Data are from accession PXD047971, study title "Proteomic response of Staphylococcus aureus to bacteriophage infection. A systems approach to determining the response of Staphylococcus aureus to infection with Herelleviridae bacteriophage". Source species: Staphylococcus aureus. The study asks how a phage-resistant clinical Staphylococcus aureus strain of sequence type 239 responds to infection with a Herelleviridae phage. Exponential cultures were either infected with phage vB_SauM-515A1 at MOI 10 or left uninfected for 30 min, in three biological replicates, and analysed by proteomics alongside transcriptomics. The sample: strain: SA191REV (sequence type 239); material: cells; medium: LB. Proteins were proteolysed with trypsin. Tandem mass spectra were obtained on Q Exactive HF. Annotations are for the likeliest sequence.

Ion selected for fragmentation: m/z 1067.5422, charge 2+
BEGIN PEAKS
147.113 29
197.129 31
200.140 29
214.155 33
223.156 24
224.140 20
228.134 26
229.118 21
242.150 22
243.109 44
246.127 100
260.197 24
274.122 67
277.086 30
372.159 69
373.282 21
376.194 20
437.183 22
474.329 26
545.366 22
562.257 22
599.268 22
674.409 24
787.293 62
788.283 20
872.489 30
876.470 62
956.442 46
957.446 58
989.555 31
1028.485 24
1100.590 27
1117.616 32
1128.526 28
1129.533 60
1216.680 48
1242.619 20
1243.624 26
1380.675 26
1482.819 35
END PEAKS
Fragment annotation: 147.113 -> y1, 200.140 -> internal VQ-CO, 214.155 -> a2, 224.140 -> b2-H2O, 228.134 -> internal VQ, 242.150 -> b2, 260.197 -> y2, 277.086 -> internal M(ox)E, 372.159 -> b3-NH3, 373.282 -> y3, 474.329 -> y4, 545.366 -> y5, 674.409 -> y6, 787.293 -> b7-NH3, 876.470 -> y8, 989.555 -> y9, 1100.590 -> y10-NH3, 1117.616 -> y10, 1216.680 -> y11, 1482.819 -> y14-H2O
Potential peptides:
1. QIM(ox)EDNGLVQISDEATLLK isolated at M+1: 0.90
Modified residues: oxidation on M3 | Monoisotopic mass: 2132.0671 Da | Explained intensity: 49% | Measured neutral mass: 2133.070 Da (M+1 peak) | Residues whose order the peaks leave open: Q1-I2, M3-L8, S12-D13